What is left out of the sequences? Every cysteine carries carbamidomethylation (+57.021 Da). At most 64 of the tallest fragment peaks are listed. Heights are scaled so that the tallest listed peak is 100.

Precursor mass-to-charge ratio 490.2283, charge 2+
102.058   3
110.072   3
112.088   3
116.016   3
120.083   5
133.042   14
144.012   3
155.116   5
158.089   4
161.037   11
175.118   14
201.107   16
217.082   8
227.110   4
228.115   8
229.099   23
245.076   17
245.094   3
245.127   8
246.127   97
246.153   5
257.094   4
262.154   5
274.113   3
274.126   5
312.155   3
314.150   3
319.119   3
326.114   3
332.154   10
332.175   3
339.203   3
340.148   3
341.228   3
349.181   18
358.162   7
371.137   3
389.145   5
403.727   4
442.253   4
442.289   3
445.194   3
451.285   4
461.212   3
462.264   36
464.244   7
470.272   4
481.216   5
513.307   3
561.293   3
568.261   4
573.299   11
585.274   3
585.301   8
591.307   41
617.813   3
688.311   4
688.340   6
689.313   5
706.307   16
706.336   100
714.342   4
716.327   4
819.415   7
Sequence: CIDEISSR
Chance of being right: 99%
Alternatives: none found
Modifications: only the fixed ones; Calculated mass: 978.4440 Da; Error: -2.0 ppm; Share of listed intensity explained: 68%; Bond coverage: 7 of 7; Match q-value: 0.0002; Protein's organism: Mus musculus; Order not fixed by the main ion series: none
Peak annotations:
175.118: y1+
262.154: y2+
349.181: y3+
462.264: y4+
591.307: y5+
706.336: y6+
819.415: y7+
274.126: b2+
389.145: b3+
158.089: y1-NH3+
245.127: y2-NH3+
332.154: y3-NH3+
573.299: y5-H2O+
689.313: y6-NH3+
371.137: b3-H2O+
133.042: a1+
246.127: a2+
481.216: p-H2O++
217.082: int. DE-CO
245.076: int. DE
340.148: int. IDE-H2O
358.162: int. IDE
445.194: int. DEIS
112.088: Imm-R-NH3

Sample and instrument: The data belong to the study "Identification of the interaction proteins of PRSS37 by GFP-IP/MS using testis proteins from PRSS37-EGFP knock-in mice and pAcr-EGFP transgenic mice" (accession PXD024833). The biological material was derived from Mus musculus. The sample: material: testis; genotype: pAcr-EGFP transgenic; extract: anti-GFP immunoprecipitation. The digest was prepared with trypsin. Mass spectrometer used: TripleTOF 5600.